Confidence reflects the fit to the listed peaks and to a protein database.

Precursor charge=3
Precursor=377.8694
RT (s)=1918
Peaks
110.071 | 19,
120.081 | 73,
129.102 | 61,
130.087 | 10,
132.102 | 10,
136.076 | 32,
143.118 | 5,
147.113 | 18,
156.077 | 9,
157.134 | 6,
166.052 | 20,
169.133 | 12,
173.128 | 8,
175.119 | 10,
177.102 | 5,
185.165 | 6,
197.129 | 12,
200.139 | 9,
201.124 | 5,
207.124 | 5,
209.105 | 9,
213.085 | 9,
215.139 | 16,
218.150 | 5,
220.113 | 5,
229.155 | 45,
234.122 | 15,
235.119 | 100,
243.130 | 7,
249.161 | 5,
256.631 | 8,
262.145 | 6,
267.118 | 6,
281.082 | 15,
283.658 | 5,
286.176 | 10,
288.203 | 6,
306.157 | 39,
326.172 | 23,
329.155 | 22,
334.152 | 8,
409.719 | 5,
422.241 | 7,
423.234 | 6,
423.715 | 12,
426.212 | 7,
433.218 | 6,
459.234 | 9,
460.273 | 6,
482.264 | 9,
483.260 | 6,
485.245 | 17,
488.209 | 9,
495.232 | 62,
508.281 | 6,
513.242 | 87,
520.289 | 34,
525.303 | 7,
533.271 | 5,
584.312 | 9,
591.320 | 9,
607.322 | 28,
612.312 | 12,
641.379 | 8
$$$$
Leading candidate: GRDPSVPHAPV (prob. 99%)
Share of listed intensity explained: 36%; Bonds covered: 7 of 10; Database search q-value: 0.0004; Source protein: Urocanate hydratase (uroc1, B3DJ54); Protein positions: 21-31; Taxon: Danio rerio; Observed mass: 1130.586 Da; Specificity: one end was not made by the enzyme; Stretches of unproven order: G1-D3, P10-V11
Peak identities: 215.139 = y2, 286.176 = y3, 423.234 = y4, 520.289 = y5, 329.155 = b3, 426.212 = b4, 513.242 = b5, 612.312 = b6, 423.715 = b8++, 459.234 = b9++, 197.129 = y2-H2O, 156.077 = b3-H2O++, 495.232 = b5-H2O, 485.245 = a5, 584.312 = a6, 306.157 = internal-PHA, 110.071 = H immonium

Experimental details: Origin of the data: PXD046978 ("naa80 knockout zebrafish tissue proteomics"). This one is from Danio rerio. Enzymatic digestion was performed using trypsin. Instrument: Orbitrap Exploris 480, HCD.